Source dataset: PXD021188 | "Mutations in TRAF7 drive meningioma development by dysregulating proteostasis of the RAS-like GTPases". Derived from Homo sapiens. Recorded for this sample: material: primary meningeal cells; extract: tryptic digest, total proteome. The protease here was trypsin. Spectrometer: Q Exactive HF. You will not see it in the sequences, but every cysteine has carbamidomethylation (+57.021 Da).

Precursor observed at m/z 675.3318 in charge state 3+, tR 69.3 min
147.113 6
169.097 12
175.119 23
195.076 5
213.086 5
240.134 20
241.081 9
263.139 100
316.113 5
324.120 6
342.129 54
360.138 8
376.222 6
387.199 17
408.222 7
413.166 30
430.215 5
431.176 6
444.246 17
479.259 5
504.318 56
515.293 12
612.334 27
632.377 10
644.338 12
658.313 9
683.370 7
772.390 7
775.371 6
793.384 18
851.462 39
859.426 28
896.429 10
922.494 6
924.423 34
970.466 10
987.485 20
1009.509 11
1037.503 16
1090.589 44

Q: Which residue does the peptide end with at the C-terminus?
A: Arginine [R].

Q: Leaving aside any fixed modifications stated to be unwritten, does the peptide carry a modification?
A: No, there is none to report.

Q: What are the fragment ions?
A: 175.119 (y1); 387.199 (y3); 515.293 (y4); 644.338 (y5); 772.390 (y6); 859.426 (y7); 430.215 (y7^2); 987.485 (y8); 793.384 (b7); 924.423 (b8); 1037.503 (b9); 970.466 (y8-17); 775.371 (b7-18); 896.429 (a8); 1009.509 (a9)

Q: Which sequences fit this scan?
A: ERYGISSMIQSQEKPDR
P(correct): 99%

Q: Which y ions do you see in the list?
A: y1, y3, y4, y5, y6, y7 and y8.